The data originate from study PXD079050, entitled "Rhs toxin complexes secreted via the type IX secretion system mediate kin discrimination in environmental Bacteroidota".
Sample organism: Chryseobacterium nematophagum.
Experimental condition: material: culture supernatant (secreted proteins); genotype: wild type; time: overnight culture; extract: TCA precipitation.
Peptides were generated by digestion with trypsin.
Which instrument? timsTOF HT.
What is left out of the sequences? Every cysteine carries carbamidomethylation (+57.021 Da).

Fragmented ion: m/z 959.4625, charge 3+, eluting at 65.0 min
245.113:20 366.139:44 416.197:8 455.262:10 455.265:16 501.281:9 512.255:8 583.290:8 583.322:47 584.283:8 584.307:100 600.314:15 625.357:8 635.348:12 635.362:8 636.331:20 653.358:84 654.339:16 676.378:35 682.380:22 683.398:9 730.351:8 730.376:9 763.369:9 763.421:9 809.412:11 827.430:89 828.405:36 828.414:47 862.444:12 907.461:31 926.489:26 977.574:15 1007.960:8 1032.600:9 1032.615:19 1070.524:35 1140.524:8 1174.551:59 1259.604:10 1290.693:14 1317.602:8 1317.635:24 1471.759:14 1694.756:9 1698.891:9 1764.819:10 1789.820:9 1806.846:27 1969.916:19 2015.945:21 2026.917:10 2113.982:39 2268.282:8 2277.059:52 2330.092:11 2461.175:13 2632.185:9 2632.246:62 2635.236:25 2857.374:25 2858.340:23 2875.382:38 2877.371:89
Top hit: MLNGLAYVSYHTNDNLYGSSPYGALR (0.99)
Modifications: none; Elemental formula: C128H190N34O40S; Calculated mass: 2875.3599 Da; Precursor error: +2.0 ppm; Backbone bonds with an ion: 13 of 25; Residues whose order the peaks leave open: M1-L2, S9-Y10, H11-L16, P21-R26
Marked peaks:
  676.378 y6
  763.421 y7
  907.461 y9
  1070.524 y10
  1764.819 y16
  1007.960 y18 2+
  2277.059 y20
  1174.551 y21 2+
  2461.175 y22
  1259.604 y23 2+
  2632.246 y24
  416.197 b4
  600.314 b6
  763.369 b7
  862.444 b8
  1806.846 b16
  1969.916 b17
  2026.917 b18
  2113.982 b19
  2330.092 y21-H2O
  512.255 b5-NH3
  583.290 b6-NH3
  1789.820 b16-NH3
  1140.524 b21-H2O 2+